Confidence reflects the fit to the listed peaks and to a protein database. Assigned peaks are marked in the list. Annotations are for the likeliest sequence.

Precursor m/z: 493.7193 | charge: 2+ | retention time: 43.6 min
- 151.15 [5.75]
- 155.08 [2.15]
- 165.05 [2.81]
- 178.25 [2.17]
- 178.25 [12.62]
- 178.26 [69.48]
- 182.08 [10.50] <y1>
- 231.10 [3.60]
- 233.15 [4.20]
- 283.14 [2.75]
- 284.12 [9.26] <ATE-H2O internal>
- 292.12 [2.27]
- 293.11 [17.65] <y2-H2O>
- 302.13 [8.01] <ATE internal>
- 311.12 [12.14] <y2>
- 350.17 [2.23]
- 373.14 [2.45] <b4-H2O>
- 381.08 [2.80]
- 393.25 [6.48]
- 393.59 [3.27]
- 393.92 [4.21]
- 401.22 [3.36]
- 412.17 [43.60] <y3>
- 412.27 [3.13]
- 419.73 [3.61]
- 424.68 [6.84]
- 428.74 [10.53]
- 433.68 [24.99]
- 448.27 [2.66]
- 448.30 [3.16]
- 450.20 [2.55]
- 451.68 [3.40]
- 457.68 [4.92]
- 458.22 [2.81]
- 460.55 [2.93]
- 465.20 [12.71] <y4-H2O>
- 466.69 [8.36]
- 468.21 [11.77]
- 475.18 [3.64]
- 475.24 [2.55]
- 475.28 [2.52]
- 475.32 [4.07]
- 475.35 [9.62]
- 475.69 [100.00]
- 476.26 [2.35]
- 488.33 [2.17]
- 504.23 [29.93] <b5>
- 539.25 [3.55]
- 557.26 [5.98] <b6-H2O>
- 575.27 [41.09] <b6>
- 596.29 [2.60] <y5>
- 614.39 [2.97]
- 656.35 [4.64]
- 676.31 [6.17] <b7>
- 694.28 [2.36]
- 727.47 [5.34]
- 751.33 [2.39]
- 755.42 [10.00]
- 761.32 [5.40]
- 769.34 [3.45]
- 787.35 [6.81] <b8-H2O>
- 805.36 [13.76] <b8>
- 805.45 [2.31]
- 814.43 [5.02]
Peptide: DSTSIATEY
Certainty: 99%
Modified residues: none; Molecular formula: C41H63N9O19; Monoisotopic mass: 985.4240 Da; Bond coverage: 5 of 8; Protein match: Centrosome-associated protein 350 (CEP350, Q5VT06); Residues: 1598-1606; Order taken from the database: D1-S4

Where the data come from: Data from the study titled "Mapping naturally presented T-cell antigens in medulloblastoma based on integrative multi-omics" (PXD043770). The sample analysed here came from Homo sapiens. Prep note: protease digestion skipped. The measurements used Orbitrap Fusion Lumos as the mass spectrometer and CID for fragmentation.